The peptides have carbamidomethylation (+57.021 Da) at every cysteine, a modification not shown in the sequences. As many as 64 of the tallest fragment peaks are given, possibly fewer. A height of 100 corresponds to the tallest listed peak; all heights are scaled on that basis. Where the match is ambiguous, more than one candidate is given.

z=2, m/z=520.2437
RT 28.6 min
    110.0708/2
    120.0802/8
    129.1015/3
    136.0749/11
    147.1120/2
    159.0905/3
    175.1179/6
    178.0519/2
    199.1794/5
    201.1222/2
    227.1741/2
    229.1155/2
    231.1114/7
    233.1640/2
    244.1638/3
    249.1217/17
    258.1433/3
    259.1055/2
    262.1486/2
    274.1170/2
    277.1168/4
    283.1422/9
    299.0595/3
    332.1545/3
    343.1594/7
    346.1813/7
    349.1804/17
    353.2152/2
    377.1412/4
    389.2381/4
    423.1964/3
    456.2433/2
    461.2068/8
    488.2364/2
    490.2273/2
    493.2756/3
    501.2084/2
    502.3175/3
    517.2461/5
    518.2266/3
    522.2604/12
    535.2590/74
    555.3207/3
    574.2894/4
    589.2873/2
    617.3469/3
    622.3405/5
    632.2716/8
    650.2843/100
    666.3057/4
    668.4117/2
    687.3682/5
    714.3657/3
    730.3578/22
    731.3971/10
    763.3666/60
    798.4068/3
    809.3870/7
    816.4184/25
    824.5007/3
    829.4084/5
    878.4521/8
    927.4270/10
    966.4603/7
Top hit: EFIDWSSR, probability 99%
Modified residues: none; Chemical formula: C47H66N12O15; Calculated mass: 1038.4771 Da; Matched intensity: 57%; Cleavages seen: 6 of 7; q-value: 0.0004
Peak identities: 120.0802 is immonium F | 159.0905 is immonium W | 175.1179 is y1 | 201.1222 is ID-CO internal | 229.1155 is ID internal | 249.1217 is a2 | 259.1055 is b2-H2O | 262.1486 is y2 | 274.1170 is WS internal | 277.1168 is b2 | 332.1545 is y3-NH3 | 349.1804 is y3 | 517.2461 is y4-H2O | 518.2266 is y4-NH3 | 535.2590 is y4 | 632.2716 is y5-H2O | 650.2843 is y5 | 763.3666 is y6

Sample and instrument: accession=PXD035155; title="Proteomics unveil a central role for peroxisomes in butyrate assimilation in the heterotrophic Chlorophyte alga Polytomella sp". Sampled organism(s): Polytomella sp. SAG 198.80. Conditions of this sample: strain: SAG 198.80; material: cells; medium: HAP medium with acetate (1 gC/L); time: exponential growth phase. Enzyme used for proteolysis: trypsin. Which instrument? Q Exactive HF.